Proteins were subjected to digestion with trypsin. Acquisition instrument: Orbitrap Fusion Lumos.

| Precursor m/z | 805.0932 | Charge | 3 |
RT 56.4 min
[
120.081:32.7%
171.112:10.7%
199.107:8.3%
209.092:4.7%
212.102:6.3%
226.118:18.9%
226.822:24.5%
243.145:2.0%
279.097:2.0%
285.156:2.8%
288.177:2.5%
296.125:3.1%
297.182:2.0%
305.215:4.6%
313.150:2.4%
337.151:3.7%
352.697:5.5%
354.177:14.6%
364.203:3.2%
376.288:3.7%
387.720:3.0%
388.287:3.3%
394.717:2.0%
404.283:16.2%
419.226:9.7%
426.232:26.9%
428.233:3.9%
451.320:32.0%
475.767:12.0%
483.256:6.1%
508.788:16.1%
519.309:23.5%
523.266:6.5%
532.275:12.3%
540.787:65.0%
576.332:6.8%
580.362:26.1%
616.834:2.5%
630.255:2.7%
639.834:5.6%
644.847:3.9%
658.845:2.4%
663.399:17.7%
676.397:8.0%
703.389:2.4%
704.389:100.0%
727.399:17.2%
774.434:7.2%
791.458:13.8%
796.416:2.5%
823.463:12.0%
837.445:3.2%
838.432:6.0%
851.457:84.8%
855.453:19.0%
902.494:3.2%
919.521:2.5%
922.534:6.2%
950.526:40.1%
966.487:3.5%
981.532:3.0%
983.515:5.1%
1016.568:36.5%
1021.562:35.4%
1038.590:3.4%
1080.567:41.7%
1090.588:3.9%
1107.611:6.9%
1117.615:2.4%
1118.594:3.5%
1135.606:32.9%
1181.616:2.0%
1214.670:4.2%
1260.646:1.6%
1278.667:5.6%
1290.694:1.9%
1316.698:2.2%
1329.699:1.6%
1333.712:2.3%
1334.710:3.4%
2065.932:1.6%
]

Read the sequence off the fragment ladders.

The neutral mass of the precursor (m/z 805.0932, 3+) is 2412.258 Da.

y-ion series, C-terminus onward, starting at 19.018 (water plus a proton):
y1 451.320: +432.302 = K(+304.21)
y2 580.362: +129.042 = E
y3 727.399: +147.037 = M(+15.99)
y4 855.453: +128.054 = Q
y5 983.515: +128.062 = Q
y6 1080.567: +97.052 = P
y7 1181.616: +101.049 = T
y8 1278.667: +97.051 = P
MH+ minus the last y ion: 1134.60 = a stretch that the mass alone does not identify

Reading from the N-terminal end, the b series starts at a proton (1.007):
b1 404.283: +403.276 = V with the terminal +304.21
b2 519.309: +115.026 = D
b3 576.332: +57.023 = G
b4 704.389: +128.057 = Q
b5 851.457: +147.068 = F
b6 950.526: +99.069 = V
b7 1021.562: +71.036 = A
b8 1135.606: +114.044 = N
b10 1333.712: +198.106 = a gap that could be P + T

Matched peptide: [+304.2071]-VDGQFVANPTPQQM[+15.9949]EK[+304.2071]. Calculated mass: 2412.260 Da.

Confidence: 0.99
Matched peaks:
b4: 704.389
b5: 851.457
y6²⁺: 540.787
y6: 1080.567
b6: 950.526
y6-CH4SO: 1016.568
b7: 1021.562
b8: 1135.606
Imm-F: 120.081
y1: 451.320
y2: 580.362
b2: 519.309
y4: 855.453
PQ internal: 226.118
y3-CH4SO: 663.399
y3: 727.399
b1: 404.283
y6-CH4SO²⁺: 508.788
PQQ internal: 354.177
y4-CH4SO: 791.458
y6-NH3²⁺: 532.275
a5: 823.463
VA internal: 171.112
y4-H2O²⁺: 419.226
PT internal: 199.107
a4: 676.397
a8: 1107.611
b3: 576.332
NP internal: 212.102
a6: 922.534
y5-H2O²⁺: 483.256
y4-NH3: 838.432
y8²⁺: 639.834
y8: 1278.667
y5: 983.515
tag ion: 305.215
y8-CH4SO: 1214.670
y4²⁺: 428.233
a1: 376.288
y5-NH3: 966.487
b10 isotope: 1334.710
y4-H2O: 837.445
y3²⁺: 364.203
VAN internal: 285.156
PQQM[+15.9949]E internal: 630.255
y5-CH4SO: 919.521
y7-CH4SO: 1117.615
NPT internal: 313.150
b10: 1333.712
y7: 1181.616
y8-H2O: 1260.646